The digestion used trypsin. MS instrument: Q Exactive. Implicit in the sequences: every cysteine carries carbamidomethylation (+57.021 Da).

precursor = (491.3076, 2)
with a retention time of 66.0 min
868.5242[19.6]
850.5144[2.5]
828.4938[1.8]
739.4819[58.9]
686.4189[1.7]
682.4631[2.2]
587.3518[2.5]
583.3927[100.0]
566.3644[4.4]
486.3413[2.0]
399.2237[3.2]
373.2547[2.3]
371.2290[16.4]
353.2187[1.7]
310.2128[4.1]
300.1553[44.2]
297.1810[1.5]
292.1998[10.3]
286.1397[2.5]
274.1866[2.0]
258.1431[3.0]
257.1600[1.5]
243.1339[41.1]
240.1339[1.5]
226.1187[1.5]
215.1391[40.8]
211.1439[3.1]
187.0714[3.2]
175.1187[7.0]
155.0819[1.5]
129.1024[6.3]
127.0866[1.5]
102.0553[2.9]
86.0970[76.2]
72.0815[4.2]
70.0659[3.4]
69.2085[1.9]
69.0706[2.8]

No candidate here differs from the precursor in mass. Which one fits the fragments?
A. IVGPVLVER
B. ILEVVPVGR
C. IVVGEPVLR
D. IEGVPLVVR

(D)
b and y ions matched: 2 for A, 2 for B, 2 for C and 12 for D.

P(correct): 99%
Annotated peaks:
- y(1), 175.1187
- y(2), 274.1866
- y(3), 373.2547
- y(4), 486.3413
- y(5), 583.3927
- y(5)++, 292.1998
- y(6), 682.4631
- y(7), 739.4819
- y(8), 868.5242
- b(2), 243.1339
- b(3), 300.1553
- b(4), 399.2237
- y(2)-NH3, 257.1600
- y(5)-NH3, 566.3644
- y(8)-H2O, 850.5144
- a(2), 215.1391
- a(4), 371.2290
- EG internal, 187.0714
- PL internal, 211.1439
- EGV internal, 286.1397
- VPL internal, 310.2128
- P immonium, 70.0659
- V immonium, 72.0815
- L/I immonium, 86.0970
- E immonium, 102.0553